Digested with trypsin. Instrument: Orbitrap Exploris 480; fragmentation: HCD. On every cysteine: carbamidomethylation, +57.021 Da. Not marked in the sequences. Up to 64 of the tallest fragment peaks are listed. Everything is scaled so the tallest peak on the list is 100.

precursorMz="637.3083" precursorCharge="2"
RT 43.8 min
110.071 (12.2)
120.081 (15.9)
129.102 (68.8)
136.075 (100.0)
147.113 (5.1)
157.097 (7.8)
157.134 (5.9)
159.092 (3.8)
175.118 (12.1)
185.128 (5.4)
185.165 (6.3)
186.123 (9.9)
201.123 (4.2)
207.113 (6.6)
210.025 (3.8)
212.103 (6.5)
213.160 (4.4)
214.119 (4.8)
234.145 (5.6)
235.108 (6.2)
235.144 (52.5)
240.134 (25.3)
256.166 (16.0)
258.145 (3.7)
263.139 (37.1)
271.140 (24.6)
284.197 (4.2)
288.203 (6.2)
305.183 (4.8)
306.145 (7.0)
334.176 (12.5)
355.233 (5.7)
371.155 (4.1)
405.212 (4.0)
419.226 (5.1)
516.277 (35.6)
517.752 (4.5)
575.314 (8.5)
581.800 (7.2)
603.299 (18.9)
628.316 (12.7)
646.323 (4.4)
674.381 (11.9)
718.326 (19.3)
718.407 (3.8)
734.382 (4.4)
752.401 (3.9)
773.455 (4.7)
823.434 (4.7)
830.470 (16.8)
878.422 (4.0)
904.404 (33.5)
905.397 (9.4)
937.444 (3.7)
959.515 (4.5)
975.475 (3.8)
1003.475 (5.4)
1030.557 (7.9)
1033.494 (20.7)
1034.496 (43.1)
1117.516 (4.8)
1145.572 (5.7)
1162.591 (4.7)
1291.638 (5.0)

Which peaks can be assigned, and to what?
y1 at 175.118, y5 at 603.299, y6 at 718.326, y7 at 904.404, y8 at 1003.475, y9 at 1117.516, b2 at 157.097, b3 at 271.140, a2 at 129.102, imm. H at 110.071, imm. F at 120.081, imm. W at 159.092

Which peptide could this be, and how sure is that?
GVNVWDGFSHR [very strong, 99%]
Another precursor seems to contribute: VYAAIVEKPSDAFPNASK (3+, m/z 636.34): y1 at 147.113, y2 at 234.145, b2 at 263.139, y3 at 305.183, b3 at 334.176, b4 at 405.212, y4 at 419.226, y5 at 516.277, y7 at 734.382, y10 at 1033.494